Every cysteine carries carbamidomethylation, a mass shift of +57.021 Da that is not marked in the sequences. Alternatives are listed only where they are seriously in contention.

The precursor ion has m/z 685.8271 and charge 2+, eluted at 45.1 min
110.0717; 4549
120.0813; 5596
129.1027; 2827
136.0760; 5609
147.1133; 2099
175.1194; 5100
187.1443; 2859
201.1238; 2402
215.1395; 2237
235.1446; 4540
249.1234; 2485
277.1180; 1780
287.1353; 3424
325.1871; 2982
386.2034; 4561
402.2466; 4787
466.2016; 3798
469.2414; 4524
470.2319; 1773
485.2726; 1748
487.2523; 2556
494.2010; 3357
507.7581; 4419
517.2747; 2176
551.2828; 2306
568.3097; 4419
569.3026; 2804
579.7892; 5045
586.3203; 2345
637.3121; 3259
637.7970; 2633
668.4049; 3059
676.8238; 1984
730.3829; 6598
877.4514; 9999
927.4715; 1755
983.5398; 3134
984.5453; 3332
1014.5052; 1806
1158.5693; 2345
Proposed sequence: PDSGHFNVDNIR [0.99]
Explained intensity: 44%
Cleavages seen: 8 of 11
Protein match: T-complex protein 1 subunit theta (CCT8, P50990)
Measured neutral mass: 1369.640 Da
Residues whose order the peaks leave open: S3-G4, N7-V8, N10-I11
Labelled peaks: 110.0717 imm(H), 120.0813 imm(F), 175.1194 y1, 402.2466 y3, 494.2010 b5, 507.7581 y8²⁺, 517.2747 y4, 579.7892 y10²⁺, 637.3121 y11²⁺, 676.8238 parent-H2O²⁺, 730.3829 y6, 877.4514 y7, 1014.5052 y8, 1158.5693 y10

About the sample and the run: Organism(s): Homo sapiens. The technique used to fragment the peptides was HCD.